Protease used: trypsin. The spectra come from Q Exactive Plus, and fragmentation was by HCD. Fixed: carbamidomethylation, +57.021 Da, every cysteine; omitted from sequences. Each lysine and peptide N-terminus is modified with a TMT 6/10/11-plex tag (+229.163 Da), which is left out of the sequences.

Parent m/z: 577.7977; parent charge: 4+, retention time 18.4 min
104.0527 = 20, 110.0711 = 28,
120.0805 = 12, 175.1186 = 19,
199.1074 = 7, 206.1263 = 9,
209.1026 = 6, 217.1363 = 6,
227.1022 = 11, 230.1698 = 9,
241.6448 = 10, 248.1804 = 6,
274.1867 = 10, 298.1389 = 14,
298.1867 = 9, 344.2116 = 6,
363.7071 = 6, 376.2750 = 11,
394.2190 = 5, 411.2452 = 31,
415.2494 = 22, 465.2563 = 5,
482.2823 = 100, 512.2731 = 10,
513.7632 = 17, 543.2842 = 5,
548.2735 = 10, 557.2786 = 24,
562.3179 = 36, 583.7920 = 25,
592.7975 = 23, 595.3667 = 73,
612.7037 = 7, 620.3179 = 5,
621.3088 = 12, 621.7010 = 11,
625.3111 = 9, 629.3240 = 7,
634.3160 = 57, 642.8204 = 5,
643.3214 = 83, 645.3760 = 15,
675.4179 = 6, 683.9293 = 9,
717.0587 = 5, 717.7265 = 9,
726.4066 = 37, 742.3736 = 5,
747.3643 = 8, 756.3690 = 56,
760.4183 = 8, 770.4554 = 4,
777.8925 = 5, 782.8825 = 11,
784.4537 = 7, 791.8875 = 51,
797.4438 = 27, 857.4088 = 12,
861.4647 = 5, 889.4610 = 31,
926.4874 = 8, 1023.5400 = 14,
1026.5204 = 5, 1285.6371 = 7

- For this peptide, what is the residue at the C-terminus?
  Arginine, i.e. R.

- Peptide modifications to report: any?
  Negative.

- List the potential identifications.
  NAFPTEHSATPEAMIAHVR, confident, 99%

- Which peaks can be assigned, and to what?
  482.2823 is y4 | 643.3214 is b10^2+ | 595.3667 is y5 | 634.3160 is b10-H2O^2+ | 756.3690 is b12^2+ | 791.8875 is b13^2+ | 726.4066 is y6 | 562.3179 is b3 | 411.2452 is y3 | 889.4610 is b6 | 110.0711 is immonium H | 797.4438 is y7 | 583.7920 is b9-H2O^2+ | 557.2786 is b8^2+ | 592.7975 is b9^2+ | 415.2494 is b2 | 104.0527 is immonium M | 175.1186 is y1 | 513.7632 is b7^2+ | 298.1389 is internal-PEA | 1023.5400 is y9 | 120.0805 is immonium F | 857.4088 is b14^2+ | 227.1022 is internal-PE | 782.8825 is b13-H2O^2+ | 241.6448 is y4^2+ | 274.1867 is y2 | 512.2731 is y9^2+ | 548.2735 is b8-H2O^2+ | 298.1867 is y5^2+ | 206.1263 is y3^2+ | 230.1698 is whole tag | 747.3643 is b12-H2O^2+ | 926.4874 is y8 | 760.4183 is b5 | 199.1074 is internal-PT | 1285.6371 is b10 | 209.1026 is internal-AH | 363.7071 is y6^2+ | 344.2116 is b1 | 1026.5204 is b7 | 861.4647 is a6 | 465.2563 is y4-NH3 | 394.2190 is y3-NH3

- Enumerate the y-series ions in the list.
  y1, y2, y3, y4, y5, y6, y7, y8 and y9.

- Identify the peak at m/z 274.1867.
  The annotation at m/z 274.1867 is y2, which stands for the last 2 residues (VR), charge 1+.

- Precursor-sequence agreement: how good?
  Expected m/z 577.7981; deviation -0.7 ppm.